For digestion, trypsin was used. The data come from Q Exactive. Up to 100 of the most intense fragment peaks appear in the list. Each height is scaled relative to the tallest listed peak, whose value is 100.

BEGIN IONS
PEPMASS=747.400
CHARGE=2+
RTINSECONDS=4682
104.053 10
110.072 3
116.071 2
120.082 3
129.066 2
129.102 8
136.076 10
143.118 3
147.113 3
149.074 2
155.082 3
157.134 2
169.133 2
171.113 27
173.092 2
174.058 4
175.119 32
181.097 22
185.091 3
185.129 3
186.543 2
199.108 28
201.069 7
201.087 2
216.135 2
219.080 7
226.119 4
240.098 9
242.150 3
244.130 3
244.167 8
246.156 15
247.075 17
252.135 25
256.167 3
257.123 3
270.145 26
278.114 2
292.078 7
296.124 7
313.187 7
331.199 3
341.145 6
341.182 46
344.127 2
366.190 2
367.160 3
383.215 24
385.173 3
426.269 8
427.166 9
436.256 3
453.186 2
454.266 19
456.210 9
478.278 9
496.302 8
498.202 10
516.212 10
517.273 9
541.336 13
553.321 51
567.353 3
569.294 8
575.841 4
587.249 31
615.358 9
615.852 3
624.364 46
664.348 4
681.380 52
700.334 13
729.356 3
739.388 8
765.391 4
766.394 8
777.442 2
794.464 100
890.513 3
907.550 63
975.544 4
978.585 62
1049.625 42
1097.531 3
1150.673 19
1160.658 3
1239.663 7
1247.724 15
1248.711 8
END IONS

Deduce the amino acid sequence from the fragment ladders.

The 2+ precursor at m/z 747.400 corresponds to a neutral mass of 1492.785 Da.

y ladder, read from the C-terminal end, beginning with water plus a proton (19.018):
y1 175.119: +156.101 = R
y2 246.156: +71.037 = A
y3 383.215: +137.059 = H
y4 496.302: +113.087 = L/I
y5 553.321: +57.019 = G
y6 681.380: +128.059 = Q
y7 794.464: +113.084 = L/I
y8 907.550: +113.086 = L/I
y9 978.585: +71.035 = A
y10 1049.625: +71.040 = A
y11 1150.673: +101.048 = T
y12 1247.724: +97.051 = P
Remainder from the last y ion to MH+: 246.07 = a mass that would fit D + M

Reading the b ions from the N-terminus, with a proton (1.007) as the start:
b2 247.075: +246.068 = a mass that would fit D + M
b3 344.127: +97.052 = P
b5 516.212: +172.085 = a mass that would fit A + T
b6 587.249: +71.037 = A
b7 700.334: +113.085 = L/I

That gives [246.068]PTAALLQGLHAR; these steps do not settle the rest. Leu and Ile weigh the same, so both are written L.

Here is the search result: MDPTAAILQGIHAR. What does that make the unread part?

MD weighs 246.067, for the gap of 246.068.
Its calculated mass is 1492.782 Da, and the precursor gives 1492.785.

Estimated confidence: very strong, 99%
Peak identities: {"104.05": "imm M", "110.07": "imm H", "143.12": "internal-GI-28", "155.08": "internal-TA-18", "157.13": "internal-AI-28", "171.11": "internal-GI", "173.09": "internal-TA", "175.12": "y1", "181.10": "internal-PT-18", "185.13": "internal-AI", "199.11": "internal-PT", "219.08": "a2", "226.12": "internal-TAA-18", "242.15": "internal-LQ", "244.13": "internal-TAA", "246.16": "y2", "247.08": "b2", "252.14": "internal-PTA-18", "256.17": "internal-AAI", "270.15": "internal-PTA", "341.18": "internal-PTAA", "344.13": "b3", "366.19": "y3-17", "383.22": "y3", "385.17": "internal-DPTA", "426.27": "internal-AILQ", "427.17": "b4-18", "454.27": "internal-PTAAI", "496.30": "y4", "498.20": "b5-18", "516.21": "b5", "553.32": "y5", "567.35": "internal-PTAAIL", "575.84": "y11^2", "587.25": "b6", "615.36": "y12-18^2", "615.85": "y12-17^2", "624.36": "y12^2", "664.35": "y6-17", "681.38": "y6", "700.33": "b7", "777.44": "y7-17", "794.46": "y7", "890.51": "y8-17", "907.55": "y8", "978.59": "y9", "1049.63": "y10", "1150.67": "y11", "1247.72": "y12"}